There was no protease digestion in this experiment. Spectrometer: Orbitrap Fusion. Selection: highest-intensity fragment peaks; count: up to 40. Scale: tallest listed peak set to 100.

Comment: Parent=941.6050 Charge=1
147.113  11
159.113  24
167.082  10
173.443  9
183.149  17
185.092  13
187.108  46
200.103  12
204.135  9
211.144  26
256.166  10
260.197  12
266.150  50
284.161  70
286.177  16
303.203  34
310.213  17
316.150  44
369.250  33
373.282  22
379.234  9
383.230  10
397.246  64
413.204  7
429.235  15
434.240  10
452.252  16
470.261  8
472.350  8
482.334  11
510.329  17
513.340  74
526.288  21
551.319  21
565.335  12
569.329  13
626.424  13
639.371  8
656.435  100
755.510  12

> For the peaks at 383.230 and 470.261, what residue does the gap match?
The gap is 87.031, which matches serine (S), residue mass 87.032.

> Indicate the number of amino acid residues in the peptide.
Length: 9 residues.

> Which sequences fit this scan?
SVVPSVILK (confidence 99%)

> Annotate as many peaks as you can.
147.11 is y1; 159.11 is a2; 187.11 is b2; 260.20 is y2; 266.15 is internal VPS-H2O; 284.16 is internal VPS; 286.18 is b3; 373.28 is y3; 383.23 is b4; 397.25 is internal PSVI; 452.25 is b5-H2O; 470.26 is b5; 472.35 is y4; 510.33 is internal PSVIL; 551.32 is b6-H2O; 569.33 is b6; 656.44 is y6; 755.51 is y7
Looks chimeric with: SVELPIVGK (1+), giving 204.14 is y2; 303.20 is y3; 316.15 is b3; 429.24 is b4; 513.34 is y5; 526.29 is b5; 626.42 is y6; 639.37 is b6